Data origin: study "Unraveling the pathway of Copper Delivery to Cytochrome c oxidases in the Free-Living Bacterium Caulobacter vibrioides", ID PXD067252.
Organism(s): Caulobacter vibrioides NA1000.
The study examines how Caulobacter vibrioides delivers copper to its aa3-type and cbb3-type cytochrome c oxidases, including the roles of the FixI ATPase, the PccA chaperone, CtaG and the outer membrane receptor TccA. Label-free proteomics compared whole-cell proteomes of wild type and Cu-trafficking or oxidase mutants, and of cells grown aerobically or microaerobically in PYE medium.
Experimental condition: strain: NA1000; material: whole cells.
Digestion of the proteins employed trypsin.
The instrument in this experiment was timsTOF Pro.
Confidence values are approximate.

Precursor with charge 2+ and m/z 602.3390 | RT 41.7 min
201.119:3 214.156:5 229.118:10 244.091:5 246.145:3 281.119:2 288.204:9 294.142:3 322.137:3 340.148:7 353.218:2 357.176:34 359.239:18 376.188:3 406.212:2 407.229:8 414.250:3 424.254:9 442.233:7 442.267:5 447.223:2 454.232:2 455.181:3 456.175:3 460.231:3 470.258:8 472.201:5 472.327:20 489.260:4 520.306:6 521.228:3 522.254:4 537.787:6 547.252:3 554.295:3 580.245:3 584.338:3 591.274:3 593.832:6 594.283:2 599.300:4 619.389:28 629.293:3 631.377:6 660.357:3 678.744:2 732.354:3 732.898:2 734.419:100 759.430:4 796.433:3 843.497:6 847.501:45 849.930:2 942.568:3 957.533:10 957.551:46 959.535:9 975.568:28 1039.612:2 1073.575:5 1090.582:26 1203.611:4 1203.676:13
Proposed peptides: {"IDQLDFIALR": "confident, 99%"}
Modified residues: none | Chemical formula: C55H90N14O16 | Explained intensity: 73% | Source protein: Zn-dependent hydrolase, glyoxalase II family (CCNA_00483, A0A0H3C6Y7) | Observed mass: 1202.663 Da | Cleavage: one end was not made by the enzyme
Fragment matches:
201.119 3 unassigned
214.156 5 unassigned
229.118 10 b2
244.091 5 int. DQ
246.145 3 unassigned
281.119 2 unassigned
288.204 9 y2
294.142 3 unassigned
322.137 3 unassigned
340.148 7 b3-NH3
353.218 2 unassigned
357.176 34 b3
359.239 18 y3
376.188 3 int. LDF
406.212 2 unassigned
407.229 8 unassigned
414.250 3 unassigned
424.254 9 y7²⁺
442.233 7 unassigned
442.267 5 a4
447.223 2 int. DFIA
454.232 2 unassigned
455.181 3 unassigned
456.175 3 unassigned
460.231 3 unassigned
470.258 8 b4
472.201 5 int. DQLD
472.327 20 y4
489.260 4 unassigned
520.306 6 unassigned
521.228 3 unassigned
522.254 4 unassigned
537.787 6 unassigned
547.252 3 unassigned
554.295 3 unassigned
580.245 3 unassigned
584.338 3 unassigned
591.274 3 unassigned
593.832 6 precursor-NH3²⁺
594.283 2 unassigned
599.300 4 unassigned
619.389 28 y5
629.293 3 unassigned
631.377 6 unassigned
660.357 3 unassigned
678.744 2 unassigned
732.354 3 b6
732.898 2 unassigned
734.419 100 y6
759.430 4 unassigned
796.433 3 unassigned
843.497 6 unassigned
847.501 45 y7
849.930 2 unassigned
942.568 3 unassigned
957.533 10 unassigned
957.551 46 y8-H2O
959.535 9 unassigned
975.568 28 y8
1039.612 2 unassigned
1073.575 5 unassigned
1090.582 26 y9
1203.611 4 unassigned
1203.676 13 precursor